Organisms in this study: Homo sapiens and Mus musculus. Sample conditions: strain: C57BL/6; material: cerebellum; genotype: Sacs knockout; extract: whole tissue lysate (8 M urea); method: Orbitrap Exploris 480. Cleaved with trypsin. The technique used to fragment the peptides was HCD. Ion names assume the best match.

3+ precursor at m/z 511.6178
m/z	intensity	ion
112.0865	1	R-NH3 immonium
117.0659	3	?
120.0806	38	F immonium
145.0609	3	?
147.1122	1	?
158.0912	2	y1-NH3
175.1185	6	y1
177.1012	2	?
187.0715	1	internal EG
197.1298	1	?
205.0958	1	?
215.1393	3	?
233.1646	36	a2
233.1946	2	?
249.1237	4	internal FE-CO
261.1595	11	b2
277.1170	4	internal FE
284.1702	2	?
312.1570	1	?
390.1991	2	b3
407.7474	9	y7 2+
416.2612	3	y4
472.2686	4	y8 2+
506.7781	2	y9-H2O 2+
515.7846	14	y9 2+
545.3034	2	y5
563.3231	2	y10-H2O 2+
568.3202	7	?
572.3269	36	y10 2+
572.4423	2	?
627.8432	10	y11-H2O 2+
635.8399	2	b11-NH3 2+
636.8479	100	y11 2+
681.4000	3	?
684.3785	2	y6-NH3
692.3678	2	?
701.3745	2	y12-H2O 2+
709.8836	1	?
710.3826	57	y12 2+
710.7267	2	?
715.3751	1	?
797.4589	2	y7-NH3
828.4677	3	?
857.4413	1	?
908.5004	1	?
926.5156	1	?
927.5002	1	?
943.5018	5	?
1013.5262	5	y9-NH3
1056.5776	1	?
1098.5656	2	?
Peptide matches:
  LFELSELREGLAR (0.99)
Mods: none
Mass error: -2.8 ppm
Intensity explained: 87%
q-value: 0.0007
Neutral mass: 1531.832 Da
Probably mixed in: SGEGFIDFIGQVHK/3 at m/z 511.93, with 145.0609 -> b2, 147.1122 -> y1, 284.1702 -> y2, 568.3202 -> y5, 681.4000 -> y6, 828.4677 -> y7, 943.5018 -> y8, 1056.5776 -> y9